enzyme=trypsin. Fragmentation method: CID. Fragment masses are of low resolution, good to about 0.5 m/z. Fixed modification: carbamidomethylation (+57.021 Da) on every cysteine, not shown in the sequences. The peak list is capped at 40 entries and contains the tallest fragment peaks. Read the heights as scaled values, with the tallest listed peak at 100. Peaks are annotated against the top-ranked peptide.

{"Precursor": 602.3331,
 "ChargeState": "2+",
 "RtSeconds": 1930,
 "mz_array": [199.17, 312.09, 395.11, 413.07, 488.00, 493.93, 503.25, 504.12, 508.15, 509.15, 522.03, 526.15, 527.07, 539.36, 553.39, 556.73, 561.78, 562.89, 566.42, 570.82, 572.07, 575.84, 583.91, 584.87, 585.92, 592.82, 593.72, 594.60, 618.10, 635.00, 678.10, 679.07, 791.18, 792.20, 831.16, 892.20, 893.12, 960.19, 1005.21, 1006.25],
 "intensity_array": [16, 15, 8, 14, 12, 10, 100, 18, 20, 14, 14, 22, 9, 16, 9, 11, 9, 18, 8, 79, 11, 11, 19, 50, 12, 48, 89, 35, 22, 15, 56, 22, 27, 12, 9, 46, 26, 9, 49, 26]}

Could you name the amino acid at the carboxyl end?
K, that is, lysine.

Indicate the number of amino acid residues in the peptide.
Peptide length = 11 residues.

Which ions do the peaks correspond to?
b3+: 312.09
b4-H2O+: 395.11
b4+: 413.07
y9++: 503.25
b5-H2O+: 508.15
b5+: 526.15
b5+ 13C: 527.07
y6+: 678.10
y6+ 13C: 679.07
y7+: 791.18
y7+ 13C: 792.20
y8+: 892.20
y8+ 13C: 893.12
y9+: 1005.21
y9+ 13C: 1006.25

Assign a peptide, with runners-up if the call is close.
{"VVITIDNQSSK": "99%"}

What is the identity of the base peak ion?
m/z 503.25 represents y9++, namely the last 9 residues (ITIDNQSSK), charge 2+.

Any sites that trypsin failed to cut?
Missed sites: 0.

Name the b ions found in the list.
b3, b4 and b5.

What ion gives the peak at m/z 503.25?
m/z 503.25, ion y9++, the last 9 residues (ITIDNQSSK), charge 2+.